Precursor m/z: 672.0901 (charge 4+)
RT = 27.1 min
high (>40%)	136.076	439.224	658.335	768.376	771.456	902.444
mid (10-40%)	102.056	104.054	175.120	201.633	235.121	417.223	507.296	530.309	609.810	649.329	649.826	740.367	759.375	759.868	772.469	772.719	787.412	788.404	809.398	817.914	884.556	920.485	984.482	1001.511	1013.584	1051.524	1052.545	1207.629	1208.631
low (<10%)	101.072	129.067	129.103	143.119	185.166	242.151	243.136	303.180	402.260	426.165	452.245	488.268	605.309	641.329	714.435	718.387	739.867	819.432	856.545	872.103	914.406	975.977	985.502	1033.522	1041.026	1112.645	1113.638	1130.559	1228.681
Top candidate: AGLEPHITTMVGYPWETREDARR (firm, 99%)
Monoisotopic mass: 2684.3129 Da
Intensity explained: 60%
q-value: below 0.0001
Protein: B12-binding domain-containing radical SAM protein (C3Y92_03580, A0A4P6HGX7)
Assignments: a2 at 101.072 | E immonium at 102.056 | M immonium at 104.054 | b2 at 129.067 | Y immonium at 136.076 | y1 at 175.120 | y3(2+) at 201.633 | internal-PH at 235.121 | b3 at 242.151 | internal-LE at 243.136 | y3 at 402.260 | y10(3+) at 439.224 | y7(2+) at 452.245 | b6 at 605.309 | y9(2+) at 609.810 | y10-H2O(2+) at 649.329 | y10-NH3(2+) at 649.826 | y10(2+) at 658.335 | b7 at 718.387 | y11(2+) at 739.867 | y12-H2O(2+) at 759.375 | y12-NH3(2+) at 759.868 | y12(2+) at 768.376 | y13-NH3(2+) at 809.398 | y13(2+) at 817.914 | b8 at 819.432 | y22(3+) at 872.103 | b9 at 920.485 | y16-NH3(2+) at 975.977 | y16(2+) at 984.482 | b10-H2O at 1033.522 | y17(2+) at 1041.026 | b10 at 1051.524 | b12 at 1207.629 | b12 13C at 1208.631
Further peaks fit a co-eluting peptide: YIRPALGIEVDEQLNQR, 3+, precursor 672.03. Ions: y2 at 303.180 | y3 at 417.223 | b4 at 530.309 | b6 at 714.435 | b7 at 771.456 | y6 at 787.412 | y7 at 902.444 | y8 at 1001.511 | b9 at 1013.584 | y9 at 1130.559

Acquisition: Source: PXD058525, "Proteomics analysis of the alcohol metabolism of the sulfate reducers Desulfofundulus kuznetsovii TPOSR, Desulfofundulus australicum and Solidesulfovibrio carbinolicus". The sample: material: cells; genotype: wild type; treatment: electron donor: ethanol; dose: 20 mM; medium: sulfate basal medium with cobalt and vitamin B12; time: mid-exponential phase. The peptides result from digestion with trypsin. Fragmentation: HCD; instrument: Orbitrap Exploris 480.